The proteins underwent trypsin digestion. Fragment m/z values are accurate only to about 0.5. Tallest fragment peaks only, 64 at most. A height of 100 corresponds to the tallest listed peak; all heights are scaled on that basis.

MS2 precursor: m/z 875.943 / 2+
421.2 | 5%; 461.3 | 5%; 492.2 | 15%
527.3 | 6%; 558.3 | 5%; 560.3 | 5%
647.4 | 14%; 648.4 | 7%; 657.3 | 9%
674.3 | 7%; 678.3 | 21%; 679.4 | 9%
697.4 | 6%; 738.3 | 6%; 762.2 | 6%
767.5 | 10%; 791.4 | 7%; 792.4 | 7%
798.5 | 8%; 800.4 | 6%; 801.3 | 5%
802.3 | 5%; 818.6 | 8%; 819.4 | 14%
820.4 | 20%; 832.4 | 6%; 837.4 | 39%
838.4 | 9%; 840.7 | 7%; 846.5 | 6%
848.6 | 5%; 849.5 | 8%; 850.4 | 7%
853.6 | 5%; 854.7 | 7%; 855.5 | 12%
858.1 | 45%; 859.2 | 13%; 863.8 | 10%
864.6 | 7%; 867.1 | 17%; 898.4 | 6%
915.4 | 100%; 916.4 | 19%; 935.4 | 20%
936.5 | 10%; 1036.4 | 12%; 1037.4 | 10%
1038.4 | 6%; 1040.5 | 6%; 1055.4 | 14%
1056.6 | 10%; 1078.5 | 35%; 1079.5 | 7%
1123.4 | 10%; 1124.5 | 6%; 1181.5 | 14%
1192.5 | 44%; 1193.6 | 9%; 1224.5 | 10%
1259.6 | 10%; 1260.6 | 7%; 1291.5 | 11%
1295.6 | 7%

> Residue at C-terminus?
It is arginine (R).

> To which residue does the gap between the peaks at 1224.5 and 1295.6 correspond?
They sit 71.1 apart, and that matches alanine (A) (residue mass 71.0).

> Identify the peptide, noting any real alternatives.
AATIVATSTGSLWAMDR (prob. 99%)

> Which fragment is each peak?
mz,ion
421.2,y3
492.2,y4
678.3,y5
791.4,y6
935.4,y8
1036.4,y9
1123.4,y10
1224.5,y11
1295.6,y12
527.3,b6
1259.6,b13
697.4,b8-H2O
798.5,b9-H2O
867.1,prec-H2O 2+
679.4,y5 isotope
936.5,y8 isotope
1037.4,y9 isotope
1124.5,y10 isotope
1260.6,b13 isotope

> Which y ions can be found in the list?
y3, y4, y5, y6, y8, y9, y10, y11 and y12.

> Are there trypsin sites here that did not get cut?
It has none.

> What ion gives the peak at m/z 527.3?
m/z 527.3 corresponds to b6, i.e. the first 6 residues (AATIVA), charge 1+.